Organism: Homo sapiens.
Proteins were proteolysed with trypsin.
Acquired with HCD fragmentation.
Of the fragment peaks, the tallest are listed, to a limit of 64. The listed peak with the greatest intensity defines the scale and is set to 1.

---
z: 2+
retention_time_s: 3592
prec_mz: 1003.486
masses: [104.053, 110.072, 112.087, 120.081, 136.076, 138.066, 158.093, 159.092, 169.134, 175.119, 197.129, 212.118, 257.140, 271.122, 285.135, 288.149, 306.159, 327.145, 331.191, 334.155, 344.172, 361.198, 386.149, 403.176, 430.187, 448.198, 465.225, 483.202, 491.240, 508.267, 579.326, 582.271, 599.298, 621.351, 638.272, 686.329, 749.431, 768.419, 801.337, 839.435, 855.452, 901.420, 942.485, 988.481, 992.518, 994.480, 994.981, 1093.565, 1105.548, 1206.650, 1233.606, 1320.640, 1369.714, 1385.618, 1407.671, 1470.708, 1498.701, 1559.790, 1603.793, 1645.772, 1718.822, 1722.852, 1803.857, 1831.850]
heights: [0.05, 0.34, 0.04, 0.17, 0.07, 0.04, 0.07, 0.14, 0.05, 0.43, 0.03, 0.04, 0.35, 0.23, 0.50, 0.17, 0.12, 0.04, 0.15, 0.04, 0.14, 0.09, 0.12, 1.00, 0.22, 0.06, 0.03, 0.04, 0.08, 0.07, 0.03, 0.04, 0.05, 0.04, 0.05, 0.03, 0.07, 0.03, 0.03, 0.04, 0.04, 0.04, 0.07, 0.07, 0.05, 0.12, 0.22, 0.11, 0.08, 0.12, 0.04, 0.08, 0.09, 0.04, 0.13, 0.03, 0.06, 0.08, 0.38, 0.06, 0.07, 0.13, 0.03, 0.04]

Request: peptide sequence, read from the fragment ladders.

The uncharged mass of the precursor at m/z 1003.486 (2+) is 2004.957 Da.

y ladder from the C-terminus, baseline water + proton = 19.018:
y1 175.119: +156.101 = R
y2 361.198: +186.079 = W
y3 508.267: +147.069 = F
y4 621.351: +113.084 = L/I
y5 768.419: +147.068 = F
y6 855.452: +87.033 = S
y7 942.485: +87.033 = S
y8 1105.548: +163.063 = Y
y9 1233.606: +128.058 = Q
y10 1320.640: +87.034 = S
y11 1407.671: +87.031 = S
y13 1603.793: +196.122 = a gap that fits P + V (order open)
y14 1718.822: +115.029 = D
Subtract the last y ion from the whole peptide (MH+): 287.14 = a gap that fits M + R, or T + W (order open)

b series from the N-terminal end, starting value H+ (1.007):
b2 288.149: +287.142 = a gap that fits M + R, or T + W (order open)
b3 403.176: +115.027 = D
b5 599.298: +196.122 = a gap that fits P + V (order open)
b6 686.329: +87.031 = S
b8 901.420: +215.091 = a gap that fits N + T, or Q + S (order open)
b(n) 1385.618: +484.198 = a gap that this step does not resolve
b(n) 1498.701: +113.083 = L/I
b(n) 1645.772: +147.071 = F
b(n) 1831.850: +186.078 = W
Interval from the last b ion to the full peptide (MH+ less H2O): 156.10 = R

Together the steps give {287.142}D{196.122}SSQYSSFLFWR, with each open stretch written as its mass. Read L as L or I.

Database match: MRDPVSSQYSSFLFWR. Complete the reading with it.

287.142 = MR (calculated 287.142)
196.122 = PV (calculated 196.121)
Total: 2004.952 Da calculated, 2004.957 Da from the precursor.

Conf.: 0.99
Labelled peaks: 403.176 = b3; 175.119 = y1; 1603.793 = y13; 271.122 = b2-NH3; 994.981 = precursor-H2O++ 13C; 288.149 = b2; 120.081 = imm. F; 159.092 = imm. W; 344.172 = y2-NH3; 1407.671 = y11; 306.159 = int(FW-CO); 386.149 = b3-NH3; 994.480 = precursor-H2O++; 361.198 = y2; 1105.548 = y8; 491.240 = y3-NH3; 1320.640 = y10; 942.485 = y7; 1718.822 = y14; 508.267 = y3; 136.076 = imm. Y; 158.093 = y1-NH3; 1498.701 = b13; 1645.772 = b14; 169.134 = int(PV-CO); 104.053 = imm. M; 599.298 = b5; 621.351 = y4; 483.202 = b4-NH3; 334.155 = int(FW); 1233.606 = y9; 582.271 = b5-NH3; 855.452 = y6; 1385.618 = b12; 901.420 = b8; 112.087 = imm. R-NH3; 1831.850 = b15; 1470.708 = a13; 197.129 = int(PV); 768.419 = y5; 1803.857 = a15; 686.329 = b6